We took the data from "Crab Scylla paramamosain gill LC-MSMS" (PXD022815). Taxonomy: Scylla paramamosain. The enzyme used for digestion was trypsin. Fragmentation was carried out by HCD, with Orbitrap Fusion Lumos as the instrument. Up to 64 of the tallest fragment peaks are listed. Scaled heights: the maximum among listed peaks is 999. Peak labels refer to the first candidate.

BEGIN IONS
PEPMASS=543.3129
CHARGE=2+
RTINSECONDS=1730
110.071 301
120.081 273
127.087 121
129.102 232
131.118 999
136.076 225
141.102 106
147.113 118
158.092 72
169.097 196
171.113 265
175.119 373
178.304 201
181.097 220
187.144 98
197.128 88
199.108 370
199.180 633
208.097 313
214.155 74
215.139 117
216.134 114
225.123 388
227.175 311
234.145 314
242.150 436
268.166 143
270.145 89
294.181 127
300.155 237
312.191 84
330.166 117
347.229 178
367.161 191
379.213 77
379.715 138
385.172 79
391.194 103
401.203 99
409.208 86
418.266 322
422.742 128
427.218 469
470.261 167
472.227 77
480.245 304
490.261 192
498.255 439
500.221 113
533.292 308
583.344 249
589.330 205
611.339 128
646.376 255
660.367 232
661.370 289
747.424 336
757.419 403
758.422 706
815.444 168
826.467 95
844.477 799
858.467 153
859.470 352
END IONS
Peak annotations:
844.477: y8+
427.218: PTID internal
498.255: PTIDA internal
242.150: b2+
225.123: b2-NH3+
747.424: y7+
418.266: y4+
234.145: y2+
533.292: y5+
646.376: y6+
300.155: IDA internal
129.102: y1-H2O+
347.229: y3+
422.742: y8++
611.339: PTIDAL internal
294.181: PTI-H2O internal
147.113: y1+
330.166: TID internal
216.134: y2-H2O+
401.203: TIDA internal
826.467: y8-H2O+
312.191: PTI internal
214.155: a2+
Rank 1: LQPTIDALSK (almost certain)
Mass error: -1.5 ppm; From protein: Carbonic anhydrase (O3P69_006338, A0AAW0U2T6); Location: 606-615